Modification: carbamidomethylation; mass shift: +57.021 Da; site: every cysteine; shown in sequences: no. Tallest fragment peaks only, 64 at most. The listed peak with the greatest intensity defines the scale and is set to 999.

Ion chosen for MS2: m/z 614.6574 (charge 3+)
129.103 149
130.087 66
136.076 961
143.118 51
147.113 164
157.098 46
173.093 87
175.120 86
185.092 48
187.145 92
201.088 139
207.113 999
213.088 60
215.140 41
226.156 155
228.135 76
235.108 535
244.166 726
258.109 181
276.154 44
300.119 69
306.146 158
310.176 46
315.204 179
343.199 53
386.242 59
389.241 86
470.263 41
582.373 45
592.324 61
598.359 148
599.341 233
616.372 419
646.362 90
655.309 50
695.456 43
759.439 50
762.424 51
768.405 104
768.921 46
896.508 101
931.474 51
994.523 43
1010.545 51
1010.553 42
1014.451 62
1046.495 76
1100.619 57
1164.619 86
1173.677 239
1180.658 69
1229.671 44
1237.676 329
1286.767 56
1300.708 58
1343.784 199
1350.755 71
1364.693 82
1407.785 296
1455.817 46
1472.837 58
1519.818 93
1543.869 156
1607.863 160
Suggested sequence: AYAEGLGGLNHIM[+15.9949]IAAPK (prob. 0.99)
Mods: oxidation on M13
Formula: C82H132N22O24S
Calculated mass: 1840.9506 Da
Intensity explained: 71%
Bond coverage: 14 of 17
From protein: Uncharacterized protein (SMACR_06411, A0A8S8ZEP7)
Protein's organism: Sordaria macrospora
Residues the ladder does not order: A1-Y2, G8-L9, M13-I14
Fragment assignments: [(207.113, "a2"), (136.076, "immonium Y"), (244.166, "y2"), (235.108, "b2"), (1237.676, "y12"), (1407.785, "y14"), (1173.677, "y12-CH4SO"), (1343.784, "y14-CH4SO"), (258.109, "int(AEG)"), (315.204, "y3"), (147.113, "y1"), (1607.863, "y16"), (306.146, "b3"), (1543.869, "y16-CH4SO"), (226.156, "y2-H2O"), (129.103, "y1-H2O"), (201.088, "int(AE)"), (896.508, "y8"), (646.362, "y6"), (173.093, "int(AE-CO)"), (228.135, "int(LN)"), (1350.755, "y13"), (1180.658, "y11"), (130.087, "y1-NH3"), (386.242, "y4"), (1472.837, "y15-CH4SO"), (1286.767, "y13-CH4SO"), (1010.545, "y9"), (759.439, "y7"), (768.921, "y15++")]

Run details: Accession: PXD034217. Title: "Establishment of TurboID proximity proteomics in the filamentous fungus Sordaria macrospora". The biological source of the sample is Sordaria macrospora. Cleavage enzyme: trypsin. These spectra were measured on Q Exactive HF. Fragment m/z values are singly charged equivalents where a charge could be assigned, and as recorded otherwise.